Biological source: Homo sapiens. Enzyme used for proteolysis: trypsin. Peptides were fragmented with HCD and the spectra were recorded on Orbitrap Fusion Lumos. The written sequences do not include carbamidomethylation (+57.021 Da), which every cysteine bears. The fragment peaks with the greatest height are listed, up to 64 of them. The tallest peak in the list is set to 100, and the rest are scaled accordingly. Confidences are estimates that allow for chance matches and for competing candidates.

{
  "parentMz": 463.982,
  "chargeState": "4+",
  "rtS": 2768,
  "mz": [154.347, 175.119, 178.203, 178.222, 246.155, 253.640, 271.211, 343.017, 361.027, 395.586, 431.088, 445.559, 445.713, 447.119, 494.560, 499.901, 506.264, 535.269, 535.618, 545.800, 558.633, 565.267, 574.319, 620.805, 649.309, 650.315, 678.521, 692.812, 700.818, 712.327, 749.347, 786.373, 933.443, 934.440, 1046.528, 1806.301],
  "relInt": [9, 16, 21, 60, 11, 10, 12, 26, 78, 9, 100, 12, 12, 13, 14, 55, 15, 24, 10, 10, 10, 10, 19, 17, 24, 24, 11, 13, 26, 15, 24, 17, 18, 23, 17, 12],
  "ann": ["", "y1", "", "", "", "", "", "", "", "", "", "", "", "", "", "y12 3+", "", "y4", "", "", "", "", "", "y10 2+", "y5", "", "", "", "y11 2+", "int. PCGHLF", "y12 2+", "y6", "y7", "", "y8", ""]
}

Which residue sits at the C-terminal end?
Arginine [R].

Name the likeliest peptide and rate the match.
K[+114.0429]LPCGHLFHNSCLR (prob. 0.99)

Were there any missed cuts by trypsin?
Missed sites: 0.

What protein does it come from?
E3 ubiquitin-protein ligase AMFR (AMFR, Q9UKV5), residues 353 to 366.

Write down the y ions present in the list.
y1, y4, y5, y6, y7, y8, y10, y11 and y12.